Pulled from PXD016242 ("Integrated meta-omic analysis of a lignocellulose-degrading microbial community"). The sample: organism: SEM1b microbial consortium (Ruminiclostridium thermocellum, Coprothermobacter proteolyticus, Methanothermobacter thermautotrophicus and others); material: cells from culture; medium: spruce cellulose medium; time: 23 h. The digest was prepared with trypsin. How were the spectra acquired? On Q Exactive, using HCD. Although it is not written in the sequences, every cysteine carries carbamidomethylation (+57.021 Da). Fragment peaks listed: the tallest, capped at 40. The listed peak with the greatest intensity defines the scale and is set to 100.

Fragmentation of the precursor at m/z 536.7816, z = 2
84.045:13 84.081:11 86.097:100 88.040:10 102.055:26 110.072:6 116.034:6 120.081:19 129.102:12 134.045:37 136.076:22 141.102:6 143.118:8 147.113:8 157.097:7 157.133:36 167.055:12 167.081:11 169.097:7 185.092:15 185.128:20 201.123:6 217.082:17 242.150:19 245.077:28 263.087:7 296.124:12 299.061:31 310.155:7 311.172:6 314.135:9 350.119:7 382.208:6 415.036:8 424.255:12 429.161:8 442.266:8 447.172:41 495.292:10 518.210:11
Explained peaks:
m/z 134.05: y1 +D
m/z 263.09: y2 +E
m/z 350.12: y3 +S
m/z 447.17: y4 +P
m/z 518.21: y5 +A
m/z 185.13: b2 +AL
m/z 242.15: b3 +G
m/z 442.27: b5 +LS
m/z 116.03: y1-18
m/z 245.08: y2-18
m/z 429.16: y4-18
m/z 424.26: b5-18
m/z 157.13: a2
m/z 141.10: internal AP-28
m/z 157.10: internal PS-28
m/z 167.08: internal PS-18
m/z 169.10: internal AP
m/z 185.09: internal PS
m/z 201.12: internal LS
m/z 217.08: internal SE
m/z 296.12: internal PSE-18
m/z 314.14: internal PSE
m/z 84.05: immonium E-18
m/z 86.10: immonium L/I
m/z 88.04: immonium D
m/z 102.06: immonium E
Call: ALGLSLAPSED (confidence 99%)
PTMs: none | Formula: C46H77N11O18 | Calculated monoisotopic mass: 1071.5448 Da | Cleavages seen: 8 of 10 | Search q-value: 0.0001 | Observed mass: 1071.549 Da | Order taken from the database: A1-L2, L4-S5